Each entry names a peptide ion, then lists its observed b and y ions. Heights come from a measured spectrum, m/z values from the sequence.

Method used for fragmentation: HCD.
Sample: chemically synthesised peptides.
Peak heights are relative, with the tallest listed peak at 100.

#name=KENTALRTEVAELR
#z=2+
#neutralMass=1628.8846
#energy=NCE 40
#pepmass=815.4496
|m/z|norm. int.|ion|
|:---|:---|:---|
|175.119|82|y1|
|258.145|4|b2|
|288.203|100|y2|
|372.188|4|b3|
|417.246|3|y3|
|488.283|3|y4|
|522.278|5|b9²⁺|
|579.336|4|y10²⁺|
|587.351|17|y5|
|629.859|4|y11²⁺|
|671.852|5|b12²⁺|
|686.881|23|y12²⁺|
|716.394|7|y6|
|813.458|4|b7|
|817.441|19|y7|
|1043.548|9|b9|
|1142.616|5|b10|
|1213.654|6|b11|
|1342.696|18|b12|

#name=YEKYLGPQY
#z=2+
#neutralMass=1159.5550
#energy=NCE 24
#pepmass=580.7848
|m/z|norm. int.|ion|
|:---|:---|:---|
|182.081|35|y1|
|293.113|67|b2|
|310.140|10|y2|
|407.193|24|y3|
|421.208|9|b3|
|426.219|7|b7²⁺|
|434.732|37|y7²⁺|
|464.214|63|y4|
|490.248|59|b8²⁺|
|577.298|12|y5|
|584.271|17|b4|
|697.356|64|b5|
|740.361|12|y6|
|754.377|33|b6|
|851.430|23|b7|
|868.456|100|y7|
|979.488|41|b8|
|997.499|22|y8|

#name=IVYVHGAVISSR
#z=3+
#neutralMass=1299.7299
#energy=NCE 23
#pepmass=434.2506
|m/z|norm. int.|ion|
|:---|:---|:---|
|213.160|14|b2|
|349.183|6|y3|
|413.730|41|y8²⁺|
|462.267|6|y4|
|463.264|10|y9²⁺|
|544.796|100|y10²⁺|
|561.336|3|y5|
|594.330|52|y11²⁺|
|632.373|2|y6|
|689.394|13|y7|
|740.409|3|b7|
|826.453|6|y8|
|839.477|2|b8|

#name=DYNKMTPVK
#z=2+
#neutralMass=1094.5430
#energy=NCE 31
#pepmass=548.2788
|m/z|norm. int.|ion|
|:---|:---|:---|
|147.113|100|y1|
|279.098|38|b2|
|343.234|92|y3|
|377.165|8|b6²⁺|
|393.140|15|b3|
|409.234|62|y7²⁺|
|425.692|15|b7²⁺|
|444.282|38|y4|
|475.226|8|b8²⁺|
|490.765|85|y8²⁺|
|575.322|77|y5|
|652.276|23|b5|
|703.417|69|y6|
|753.324|69|b6|
|817.460|92|y7|
|850.376|15|b7|
|949.445|31|b8|

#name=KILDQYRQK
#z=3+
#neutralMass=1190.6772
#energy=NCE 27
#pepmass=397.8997
|m/z|norm. int.|ion|
|:---|:---|:---|
|147.113|6|y1|
|242.186|3|b2|
|275.171|2|y2|
|355.270|2|b3|
|361.701|19|y5²⁺|
|419.214|23|y6²⁺|
|431.272|7|y3|
|470.297|8|b4|
|475.756|99|y7²⁺|
|523.293|6|b8²⁺|
|532.298|100|y8²⁺|
|594.336|12|y4|
|722.394|13|y5|
|837.421|34|y6|
|950.505|8|y7|

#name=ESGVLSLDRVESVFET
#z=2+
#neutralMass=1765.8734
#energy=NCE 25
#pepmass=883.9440
|m/z|norm. int.|ion|
|:---|:---|:---|
|120.066|5|y1|
|217.082|3|b2|
|249.108|17|y2|
|274.103|10|b3|
|373.172|21|b4|
|396.177|61|y3|
|486.256|15|b5|
|495.245|5|y4|
|528.788|1|b10²⁺|
|573.288|4|b6|
|582.277|10|y5|
|593.309|5|b11²⁺|
|636.825|28|b12²⁺|
|686.372|25|b7|
|711.320|4|y6|
|759.894|20|b14²⁺|
|801.399|4|b8|
|824.415|40|b15²⁺|
|957.500|7|b9|
|966.489|5|y8|
|1056.568|20|b10|
|1081.516|15|y9|
|1185.611|39|b11|
|1194.600|11|y10|
|1272.643|20|b12|
|1281.632|33|y11|
|1371.711|100|b13|
|1394.716|24|y12|
|1518.780|33|b14|
|1550.806|2|y14|

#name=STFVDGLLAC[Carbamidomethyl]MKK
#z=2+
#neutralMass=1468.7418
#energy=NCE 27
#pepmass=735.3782
|m/z|norm. int.|ion|
|:---|:---|:---|
|147.113|23|y1|
|189.087|20|b2|
|275.208|8|y2|
|336.155|46|b3|
|435.224|16|b4|
|518.270|9|y9²⁺|
|550.251|16|b5|
|566.279|25|y4|
|567.804|10|y10²⁺|
|637.316|31|y5|
|641.338|53|y11²⁺|
|691.862|8|y12²⁺|
|750.400|41|y6|
|920.506|56|y8|
|1035.533|100|y9|
|1134.601|37|y10|
|1281.669|15|y11|

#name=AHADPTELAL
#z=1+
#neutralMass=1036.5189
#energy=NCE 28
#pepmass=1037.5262
|m/z|norm. int.|ion|
|:---|:---|:---|
|209.103|23|b2|
|280.140|18|b3|
|395.167|70|b4|
|492.220|3|b5|
|593.268|13|b6|
|643.366|54|y6|
|722.310|53|b7|
|758.393|6|y7|
|829.430|5|y8|
|835.394|100|b8|
|906.432|83|b9|
|966.489|10|y9|

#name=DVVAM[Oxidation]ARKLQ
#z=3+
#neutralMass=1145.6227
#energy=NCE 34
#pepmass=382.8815
|m/z|norm. int.|ion|
|:---|:---|:---|
|147.076|75|y1|
|215.103|35|b2|
|260.160|14|y2|
|308.200|4|y5²⁺|
|381.718|26|y6²⁺|
|388.255|8|y3|
|417.237|100|y7²⁺|
|466.771|70|y8²⁺|
|544.357|9|y4|
|615.394|41|y5|
|762.429|25|y6|
|833.466|23|y7|

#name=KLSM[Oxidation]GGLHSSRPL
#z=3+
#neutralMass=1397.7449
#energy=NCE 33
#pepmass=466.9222
|m/z|norm. int.|ion|
|:---|:---|:---|
|132.102|6|y1|
|229.155|20|y2|
|242.186|9|b2|
|267.141|1|b5²⁺|
|329.218|2|b3|
|348.693|50|y6²⁺|
|385.256|5|y3|
|405.235|3|y7²⁺|
|420.723|6|b8²⁺|
|433.746|5|y8²⁺|
|462.257|21|y9²⁺|
|464.239|2|b9²⁺|
|472.288|23|y4|
|533.275|1|b5|
|535.774|16|y10²⁺|
|559.320|100|y5|
|579.290|83|y11²⁺|
|585.806|2|b11²⁺|
|590.297|5|b6|
|635.832|41|y12²⁺|
|696.379|32|y6|
|703.381|12|b7|
|809.463|3|y7|
|866.484|3|y8|
|923.506|12|y9|